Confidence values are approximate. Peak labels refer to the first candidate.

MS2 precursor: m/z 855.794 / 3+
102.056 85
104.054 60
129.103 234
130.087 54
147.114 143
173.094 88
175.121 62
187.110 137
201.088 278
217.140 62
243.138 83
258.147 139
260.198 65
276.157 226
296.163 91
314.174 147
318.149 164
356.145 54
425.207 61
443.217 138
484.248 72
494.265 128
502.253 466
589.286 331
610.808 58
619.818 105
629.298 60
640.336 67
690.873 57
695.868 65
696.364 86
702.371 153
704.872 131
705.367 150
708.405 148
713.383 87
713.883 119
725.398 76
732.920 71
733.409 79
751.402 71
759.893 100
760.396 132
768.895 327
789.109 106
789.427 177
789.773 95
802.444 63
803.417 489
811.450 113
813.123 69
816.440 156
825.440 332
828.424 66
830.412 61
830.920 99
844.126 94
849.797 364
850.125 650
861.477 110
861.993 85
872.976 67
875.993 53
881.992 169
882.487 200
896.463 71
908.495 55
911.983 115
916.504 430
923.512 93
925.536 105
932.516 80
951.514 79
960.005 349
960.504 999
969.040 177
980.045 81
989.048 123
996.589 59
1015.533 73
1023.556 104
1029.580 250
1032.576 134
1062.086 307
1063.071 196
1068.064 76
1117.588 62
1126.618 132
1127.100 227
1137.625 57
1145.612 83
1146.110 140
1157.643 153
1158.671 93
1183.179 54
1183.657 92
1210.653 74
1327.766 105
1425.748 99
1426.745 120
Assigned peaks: 147.114 [y1 +K]; 276.157 [y2 +E]; 502.253 [y4 +PE]; 589.286 [y5 +S]; 702.371 [y6 +L]; 803.417 [y7 +T]; 916.504 [y8 +I]; 1029.580 [y9 +I]; 1157.643 [y10 +Q]; 1327.766 [y12 +GL]; 732.920 [y13++ +H]; 861.477 [y15++ +KE]; 925.536 [y16++ +K]; 969.040 [y17++ +S]; 1062.086 [y18++ +W]; 1126.618 [y19++ +E]; 751.402 [y19+++]; 201.088 [b2 +EA]; 314.174 [b3 +L]; 443.217 [b4 +E]; 629.298 [b5 +W]; 619.818 [b10++]; 704.872 [b12++ +GL]; 768.895 [b13++ +Q]; 825.440 [b14++ +I]; 881.992 [b15++ +I]; 932.516 [b16++ +T]; 989.048 [b17++ +L]; 1032.576 [b18++ +S]; 1145.612 [b20++ +PE]; 129.103 [y1-H2O]; 130.087 [y1-NH3]; 258.147 [y2-H2O]; 484.248 [y4-H2O]; 1117.588 [y19-H2O++]; 296.163 [b3-H2O]; 425.207 [b4-H2O]; 610.808 [b10-H2O++]; 695.868 [b12-H2O++]; 696.364 [b12-NH3++]; 759.893 [b13-H2O++]; 760.396 [b13-NH3++]; 816.440 [b14-H2O++]; 872.976 [b15-H2O++]; 923.512 [b16-H2O++]; 980.045 [b17-H2O++]; 1023.556 [b18-H2O++]; 102.056 [a1]; 173.094 [a2]; 849.797 [precursor-H2O+++]; 850.125 [precursor-NH3+++]; 243.138 [internal-LE]; 356.145 [internal-PEE]; 705.367 [b12++ isotope]; 882.487 [b15++ isotope]; 1146.110 [b20++ isotope]
Match: EALEWSKKEHGLQIITLSPEEK
Confidence: high, 99%
Chemical formula: C115H185N29O37
Share of listed intensity explained: 64%
Source protein: TRAP-type C4-dicarboxylate transport system, substrate-binding protein (SAMN02745219_00230, A0A1M6APT6)
Measured neutral mass: 2564.360 Da

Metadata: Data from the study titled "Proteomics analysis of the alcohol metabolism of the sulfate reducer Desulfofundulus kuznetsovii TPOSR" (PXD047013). Sample source (organism): Desulfofundulus sp. TPOSR. Digestion: trypsin. These are HCD spectra acquired on Orbitrap Exploris 480.